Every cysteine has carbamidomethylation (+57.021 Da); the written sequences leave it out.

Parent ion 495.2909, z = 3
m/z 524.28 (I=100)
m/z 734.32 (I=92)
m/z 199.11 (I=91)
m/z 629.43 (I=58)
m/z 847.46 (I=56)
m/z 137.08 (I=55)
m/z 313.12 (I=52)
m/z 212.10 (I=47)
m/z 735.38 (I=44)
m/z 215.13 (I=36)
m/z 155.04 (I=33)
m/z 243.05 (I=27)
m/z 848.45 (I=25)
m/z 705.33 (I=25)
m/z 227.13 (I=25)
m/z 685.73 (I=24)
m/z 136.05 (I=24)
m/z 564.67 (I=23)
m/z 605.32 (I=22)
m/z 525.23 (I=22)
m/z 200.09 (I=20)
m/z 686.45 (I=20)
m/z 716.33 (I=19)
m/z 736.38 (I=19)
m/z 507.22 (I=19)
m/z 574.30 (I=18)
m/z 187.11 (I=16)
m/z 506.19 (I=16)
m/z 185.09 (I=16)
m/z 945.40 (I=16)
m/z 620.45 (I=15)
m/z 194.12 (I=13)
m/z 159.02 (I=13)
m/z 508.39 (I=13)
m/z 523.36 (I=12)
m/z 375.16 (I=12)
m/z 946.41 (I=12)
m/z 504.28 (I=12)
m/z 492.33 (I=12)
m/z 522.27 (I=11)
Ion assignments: 137.08 -> y1-H2O; 155.04 -> y1; 194.12 -> y2-H2O; 199.11 -> a2; 212.10 -> y2; 227.13 -> b2; 313.12 -> y3; 375.16 -> b6++; 506.19 -> y5-H2O; 507.22 -> y5-NH3; 524.28 -> y5; 525.23 -> y5 isotope; 564.67 -> y10++; 620.45 -> y11-H2O++; 629.43 -> y11++; 685.73 -> y12++
Potential peptides:
#1 ILELLR[+10.0083]PDPNTGK[+8.0142] - 0.99
Formula: C53[13C]12H112N12[15N]6O20; Monoisotopic mass: 1482.8525 Da; Mass error: -1.1 ppm; From protein: Splicing factor 3B subunit 3 (SF3B3, Q15393); Residues: 37-49

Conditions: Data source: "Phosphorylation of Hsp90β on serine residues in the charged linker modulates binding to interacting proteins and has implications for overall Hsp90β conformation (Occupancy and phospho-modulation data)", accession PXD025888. The origin of the sample is Homo sapiens. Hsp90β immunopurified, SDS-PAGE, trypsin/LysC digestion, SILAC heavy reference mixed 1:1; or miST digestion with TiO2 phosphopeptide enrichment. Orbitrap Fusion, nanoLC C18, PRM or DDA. Mass spectrometer: Orbitrap Fusion. Fragments were measured at unit resolution, so match them within 0.5 m/z.